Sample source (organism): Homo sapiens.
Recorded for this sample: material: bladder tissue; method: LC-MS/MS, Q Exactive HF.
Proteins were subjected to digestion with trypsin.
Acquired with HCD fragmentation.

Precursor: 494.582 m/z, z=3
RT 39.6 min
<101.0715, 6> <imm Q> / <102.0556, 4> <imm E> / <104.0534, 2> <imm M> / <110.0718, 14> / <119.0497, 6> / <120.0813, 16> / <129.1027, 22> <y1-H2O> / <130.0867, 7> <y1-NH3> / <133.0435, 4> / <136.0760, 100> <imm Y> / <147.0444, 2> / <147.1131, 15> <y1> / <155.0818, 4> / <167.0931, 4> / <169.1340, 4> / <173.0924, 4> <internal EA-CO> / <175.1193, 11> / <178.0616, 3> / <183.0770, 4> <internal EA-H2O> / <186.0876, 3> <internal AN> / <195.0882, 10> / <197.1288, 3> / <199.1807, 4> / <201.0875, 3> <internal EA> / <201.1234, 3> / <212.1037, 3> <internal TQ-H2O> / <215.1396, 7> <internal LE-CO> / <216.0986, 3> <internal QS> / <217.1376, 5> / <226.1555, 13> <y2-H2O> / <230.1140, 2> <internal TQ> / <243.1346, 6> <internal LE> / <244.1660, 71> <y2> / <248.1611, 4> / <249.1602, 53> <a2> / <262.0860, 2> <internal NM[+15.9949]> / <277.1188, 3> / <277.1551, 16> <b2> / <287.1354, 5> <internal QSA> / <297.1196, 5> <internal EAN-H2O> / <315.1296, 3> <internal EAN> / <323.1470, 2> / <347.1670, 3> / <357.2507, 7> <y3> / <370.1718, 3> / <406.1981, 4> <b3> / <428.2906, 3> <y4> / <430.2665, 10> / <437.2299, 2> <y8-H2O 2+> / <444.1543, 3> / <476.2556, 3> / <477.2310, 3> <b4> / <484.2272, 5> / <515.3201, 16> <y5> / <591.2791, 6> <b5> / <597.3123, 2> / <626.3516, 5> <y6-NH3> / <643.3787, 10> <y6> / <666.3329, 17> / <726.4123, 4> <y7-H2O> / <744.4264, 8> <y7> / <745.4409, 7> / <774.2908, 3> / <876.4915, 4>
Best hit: YLEANM[+15.9949]TQSALPK (99%)
Molecular formula: C64H104N16O22S; Bonds covered: 11 of 12; Species: Homo sapiens; Precursor neutral mass: 1480.724 Da; Order not shown by the fragments: Y1-L2